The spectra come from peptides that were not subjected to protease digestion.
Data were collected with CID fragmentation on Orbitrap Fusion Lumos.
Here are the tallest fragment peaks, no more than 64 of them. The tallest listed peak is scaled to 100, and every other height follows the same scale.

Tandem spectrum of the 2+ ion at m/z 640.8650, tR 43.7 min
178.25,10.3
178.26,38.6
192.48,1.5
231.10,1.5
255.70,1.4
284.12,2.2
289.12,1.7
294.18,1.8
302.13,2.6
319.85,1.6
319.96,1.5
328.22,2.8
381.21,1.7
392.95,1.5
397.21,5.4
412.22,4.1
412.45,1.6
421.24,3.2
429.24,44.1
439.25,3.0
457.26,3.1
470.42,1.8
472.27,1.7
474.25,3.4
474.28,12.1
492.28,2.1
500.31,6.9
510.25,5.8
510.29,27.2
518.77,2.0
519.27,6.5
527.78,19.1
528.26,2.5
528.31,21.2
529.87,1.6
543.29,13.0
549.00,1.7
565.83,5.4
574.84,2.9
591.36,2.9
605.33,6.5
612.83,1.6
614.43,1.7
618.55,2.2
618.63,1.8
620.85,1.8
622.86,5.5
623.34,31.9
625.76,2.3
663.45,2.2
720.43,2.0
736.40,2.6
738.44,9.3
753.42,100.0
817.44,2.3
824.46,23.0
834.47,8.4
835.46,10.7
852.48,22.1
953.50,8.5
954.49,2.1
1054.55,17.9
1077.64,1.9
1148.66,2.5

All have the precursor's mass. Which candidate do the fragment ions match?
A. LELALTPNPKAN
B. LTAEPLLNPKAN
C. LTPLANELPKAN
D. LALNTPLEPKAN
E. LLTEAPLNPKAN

Option E: LLTEAPLNPKAN. Matching b and y ions: 7 for A, 7 for B, 5 for C, 5 for D and 15 for E.

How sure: almost certain
Fragment ions: TE internal 231.10; TEA-H2O internal 284.12; TEA internal 302.13; b3 328.22; y4-NH3 412.22; y4 429.24; b4-H2O 439.25; b4 457.26; a5 500.31; b5-H2O 510.29; y10-H2O++ 518.77; y10-NH3++ 519.27; y10++ 527.78; b5 528.31; y5 543.29; b11-H2O++ 565.83; b11++ 574.84; b7-H2O 720.43; y7-NH3 736.40; b7 738.44; y7 753.42; y8 824.46; b8-H2O 834.47; b8-NH3 835.46; b8 852.48; y9 953.50; y10 1054.55; b10 1077.64; b11 1148.66